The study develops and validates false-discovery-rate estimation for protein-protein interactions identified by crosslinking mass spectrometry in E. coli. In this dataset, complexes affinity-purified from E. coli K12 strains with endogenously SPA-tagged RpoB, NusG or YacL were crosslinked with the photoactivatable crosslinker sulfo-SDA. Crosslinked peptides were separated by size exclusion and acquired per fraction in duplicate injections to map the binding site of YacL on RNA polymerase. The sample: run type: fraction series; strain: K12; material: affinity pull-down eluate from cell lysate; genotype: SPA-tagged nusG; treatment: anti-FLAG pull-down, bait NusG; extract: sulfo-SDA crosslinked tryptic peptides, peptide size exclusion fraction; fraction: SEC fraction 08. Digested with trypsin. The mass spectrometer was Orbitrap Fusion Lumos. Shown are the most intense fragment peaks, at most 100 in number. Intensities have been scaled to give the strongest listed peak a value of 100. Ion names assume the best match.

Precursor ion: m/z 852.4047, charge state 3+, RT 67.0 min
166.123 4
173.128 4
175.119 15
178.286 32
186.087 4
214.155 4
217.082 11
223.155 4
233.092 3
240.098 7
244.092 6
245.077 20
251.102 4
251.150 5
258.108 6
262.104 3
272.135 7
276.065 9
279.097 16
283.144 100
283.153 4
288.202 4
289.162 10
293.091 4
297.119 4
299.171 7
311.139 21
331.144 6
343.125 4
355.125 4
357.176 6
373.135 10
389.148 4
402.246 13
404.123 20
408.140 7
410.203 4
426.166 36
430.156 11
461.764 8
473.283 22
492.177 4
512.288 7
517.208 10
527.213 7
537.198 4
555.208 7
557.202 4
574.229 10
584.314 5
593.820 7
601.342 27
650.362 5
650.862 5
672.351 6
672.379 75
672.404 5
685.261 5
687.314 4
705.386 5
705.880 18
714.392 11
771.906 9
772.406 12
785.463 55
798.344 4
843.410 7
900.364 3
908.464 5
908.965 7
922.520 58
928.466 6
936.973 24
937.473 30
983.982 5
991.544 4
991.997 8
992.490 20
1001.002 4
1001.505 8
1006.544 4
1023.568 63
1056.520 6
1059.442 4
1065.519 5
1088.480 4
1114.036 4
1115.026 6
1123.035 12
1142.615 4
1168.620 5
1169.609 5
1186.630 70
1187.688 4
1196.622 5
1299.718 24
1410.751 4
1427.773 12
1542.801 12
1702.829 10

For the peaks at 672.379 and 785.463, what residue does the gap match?
A gap of 113.084 fits leucine or isoleucine (L/I), residue mass 113.084.

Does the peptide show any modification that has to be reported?
Yes, as follows: carbamidomethylation on C8.

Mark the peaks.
{"175.119": "y1", "186.087": "internal QG", "217.082": "internal DE-28", "223.155": "internal HL-28", "240.098": "internal EQ-18", "244.092": "internal DQ", "245.077": "internal DE", "251.102": "internal YD-28", "251.150": "internal HL", "258.108": "internal EQ", "272.135": "y2-17", "276.065": "internal C(cam)D", "279.097": "internal YD", "283.144": "a2", "289.162": "y2", "299.171": "internal QGL", "311.139": "b2", "331.144": "internal GLC(cam)", "355.125": "internal DEQ-18", "357.176": "internal DQL", "373.135": "internal DEQ", "389.148": "internal LC(cam)D", "402.246": "y3", "404.123": "internal C(cam)DQ", "408.140": "internal YDE", "426.166": "b3", "430.156": "internal DEQG", "461.764": "y8^2", "473.283": "y4", "512.288": "y9^2", "517.208": "internal LC(cam)DQ", "527.213": "a4", "537.198": "b4-18", "555.208": "b4", "584.314": "y5-17", "593.820": "y10^2", "601.342": "y5", "650.362": "y11^2", "650.862": "y11^2+i", "672.379": "y6", "705.386": "y12-18^2", "705.880": "y12-17^2", "714.392": "y12^2", "771.906": "y13^2", "772.406": "y13^2+i", "785.463": "y7", "843.410": "y14-17^2", "908.464": "y15^2", "908.965": "y15^2+i", "922.520": "y8", "928.466": "y16-17^2", "936.973": "y16^2", "937.473": "y16^2+i", "991.997": "y17-18^2", "992.490": "y17-17^2", "1001.002": "y17^2", "1001.505": "y17^2+i", "1006.544": "y9-17", "1023.568": "y9", "1056.520": "y18-18^2", "1065.519": "y18^2", "1114.036": "y19-18^2", "1123.035": "y19^2", "1168.620": "y10-18", "1169.609": "y10-17", "1186.630": "y10", "1299.718": "y11", "1410.751": "y12-17", "1427.773": "y12", "1542.801": "y13", "1702.829": "y14"}

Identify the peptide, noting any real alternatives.
FYDEQGLC(cam)DQLYTHLAQALNR
Confidence in the match: 99%

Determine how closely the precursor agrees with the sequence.
Calc. m/z 852.4043, error +0.5 ppm.

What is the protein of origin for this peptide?
Stationary phase-inducible protein CsiE (csiE, P54901), residues 253 to 273.

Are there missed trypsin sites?
None present.

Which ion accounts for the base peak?
m/z 283.144 = a2; the first 2 residues (FY), charge 1+, minus CO.